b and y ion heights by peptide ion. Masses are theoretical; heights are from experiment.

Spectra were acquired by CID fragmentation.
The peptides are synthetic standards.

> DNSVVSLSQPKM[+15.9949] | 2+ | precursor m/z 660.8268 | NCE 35
```
(230.077 5) b2
(294.148 5) y2
(317.109 4) b3
(360.191 1) y6²⁺
(391.201 100) y3
(416.178 12) b4
(453.242 1) y8²⁺
(515.246 19) b5
(519.260 21) y4
(546.292 3) y10²⁺
(578.304 3) b11²⁺
(602.278 5) b6
(603.313 2) y11²⁺
(606.292 49) y5
(715.362 15) b7
(719.376 14) y6
(802.394 13) b8
(806.408 68) y7
(905.476 53) y8
(930.453 38) b9
(1004.544 6) y9
(1027.505 2) b10
(1091.577 5) y10
(1155.600 8) b11
(1205.620 1) y11
```

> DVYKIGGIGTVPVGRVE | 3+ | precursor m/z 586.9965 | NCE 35
```
(202.119 1) y3²⁺
(215.103 1) b2
(247.129 1) y2
(280.164 1) y5²⁺
(310.176 1) b5²⁺
(328.690 28) y6²⁺
(338.687 1) b6²⁺
(367.198 1) b7²⁺
(378.166 2) b3
(378.224 2) y7²⁺
(403.230 1) y3
(423.740 1) b8²⁺
(452.250 1) b9²⁺
(457.259 2) y9²⁺
(460.251 8) y4
(502.774 5) b10²⁺
(506.261 3) b4
(542.311 2) y11²⁺
(552.308 27) b11²⁺
(559.320 6) y5
(619.345 1) b5
(627.364 1) y13²⁺
(650.369 3) b13²⁺
(656.373 100) y6
(676.366 4) b6
(678.880 1) b14²⁺
(691.412 1) y14²⁺
(733.388 2) b7
(755.441 1) y7
(756.930 5) b15²⁺
(772.943 4) y15²⁺
(806.464 8) b16²⁺
(822.478 1) y16²⁺
(846.472 2) b8
(856.489 1) y8
(903.493 1) b9
(913.510 1) y9
(1004.541 4) b10
(1026.594 1) y10
(1103.609 10) b11
(1200.662 1) b12
```

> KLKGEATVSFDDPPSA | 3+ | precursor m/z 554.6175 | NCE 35
```
(177.087 2) y2
(214.155 1) b4²⁺
(242.186 1) b2
(274.140 6) y3
(314.195 1) b6²⁺
(364.719 2) b7²⁺
(370.281 2) b3
(371.193 18) y4
(414.253 15) b8²⁺
(427.303 1) b4
(457.769 9) b9²⁺
(486.219 4) y5
(531.303 14) b10²⁺
(556.345 1) b5
(588.817 7) b11²⁺
(601.246 2) y6
(627.382 1) b6
(646.330 100) b12²⁺
(694.856 39) b13²⁺
(728.430 2) b7
(743.383 30) b14²⁺
(748.315 2) y7
(767.375 6) y15²⁺
(786.899 27) b15²⁺
(827.499 2) b8
(835.347 3) y8
(914.531 1) b9
(934.415 1) y9
(1035.463 1) y10
(1061.599 1) b10
(1106.500 1) y11
(1176.626 1) b11
(1291.653 1) b12
(1292.564 1) y13
```

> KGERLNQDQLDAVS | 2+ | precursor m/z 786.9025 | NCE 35
```
(276.155 1) y3
(315.166 1) b3
(391.182 1) y4
(471.244 2) b8²⁺
(471.267 2) b4
(504.266 1) y5
(535.273 2) b9²⁺
(584.352 3) b5
(591.815 7) b10²⁺
(629.823 1) y11²⁺
(632.325 4) y6
(649.328 26) b11²⁺
(684.847 35) b12²⁺
(694.344 1) y12²⁺
(698.394 4) b6
(722.855 1) y13²⁺
(734.381 100) b13²⁺
(747.352 1) y7
(826.453 4) b7
(875.411 1) y8
(941.480 17) b8
(989.453 1) y9
(1069.538 4) b9
(1102.537 1) y10
(1182.623 2) b10
(1258.639 1) y11
(1297.650 1) b11
(1368.687 1) b12
(1387.681 1) y12
(1444.703 2) y13
(1467.755 1) b13
```

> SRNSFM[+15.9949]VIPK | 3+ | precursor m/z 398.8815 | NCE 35
```
(147.113 3) y1
(179.128 1) y3²⁺
(223.111 2) b4²⁺
(228.663 4) y4²⁺
(244.140 46) b2
(244.166 46) y2
(296.646 46) b5²⁺
(302.180 58) y5²⁺
(357.250 26) y3
(358.183 8) b3
(370.163 62) b6²⁺
(375.715 6) y6²⁺
(419.697 23) b7²⁺
(445.215 13) b4
(456.318 76) y4
(476.239 17) b8²⁺
(476.252 17) y8²⁺
(524.766 6) b9²⁺
(554.303 1) y9²⁺
(592.284 28) b5
(603.353 100) y5
(739.319 4) b6
(750.422 1) y6
(837.454 1) y7
(838.388 5) b7
(951.472 1) b8
(951.497 1) y8
```